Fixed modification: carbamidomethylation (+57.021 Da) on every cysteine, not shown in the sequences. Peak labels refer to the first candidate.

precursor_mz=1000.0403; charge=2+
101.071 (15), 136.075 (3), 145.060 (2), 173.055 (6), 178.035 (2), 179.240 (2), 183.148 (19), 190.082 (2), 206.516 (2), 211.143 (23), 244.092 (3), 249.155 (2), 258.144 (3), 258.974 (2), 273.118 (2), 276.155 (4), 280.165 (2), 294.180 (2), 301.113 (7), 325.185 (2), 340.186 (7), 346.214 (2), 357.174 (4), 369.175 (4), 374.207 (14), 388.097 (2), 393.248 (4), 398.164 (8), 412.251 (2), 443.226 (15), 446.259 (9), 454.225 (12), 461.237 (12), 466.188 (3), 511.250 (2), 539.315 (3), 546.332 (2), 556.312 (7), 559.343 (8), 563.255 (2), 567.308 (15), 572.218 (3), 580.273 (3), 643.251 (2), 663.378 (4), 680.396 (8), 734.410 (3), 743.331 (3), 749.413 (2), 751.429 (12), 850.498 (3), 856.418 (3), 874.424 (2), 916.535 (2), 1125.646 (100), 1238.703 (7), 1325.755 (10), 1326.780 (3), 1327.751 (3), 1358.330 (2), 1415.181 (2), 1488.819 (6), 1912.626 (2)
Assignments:
- 101.071: immonium Q
- 136.075: immonium Y
- 145.060: a2
- 173.055: b2
- 183.148: internal PL-CO
- 211.143: internal PL
- 244.092: internal DQ
- 258.144: y2-H2O
- 273.118: a3
- 276.155: y2
- 301.113: b3
- 340.186: internal PIE
- 357.174: internal IEN
- 374.207: internal PLY
- 398.164: b4
- 412.251: internal NILA
- 446.259: y4
- 454.225: internal DQPL
- 461.237: internal PLYS
- 511.250: b5
- 559.343: y5
- 567.308: internal PIENI
- 663.378: y12 2+
- 680.396: internal PIENIL
- 743.331: b7-H2O
- 856.418: b8-H2O
- 874.424: b8
- 1125.646: y10
- 1325.755: y12
- 1488.819: y13
Putative peptide: GDQPLYSIPIENILAVEK (99%)
Modified residues: none; Calculated mass: 1998.0674 Da; Mass error: -0.7 ppm; Explained intensity: 74%; Backbone bonds with an ion: 9 of 17; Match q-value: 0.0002; Residues whose order the peaks leave open: G1-D2, S7-I8, P9-I13, A15-V16, E17-K18

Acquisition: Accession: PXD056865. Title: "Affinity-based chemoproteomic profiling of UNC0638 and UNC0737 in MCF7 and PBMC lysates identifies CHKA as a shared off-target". Material from Homo sapiens was analysed. Experimental condition: strain: peripheral blood mononuclear cells; material: whole cell lysate; extract: affinity pull-down on immobilised UNC0965 (biotinylated UNC0638). Digested with trypsin. Spectrometer: Q Exactive. Charge deconvolution was applied to those fragments whose charge was readable.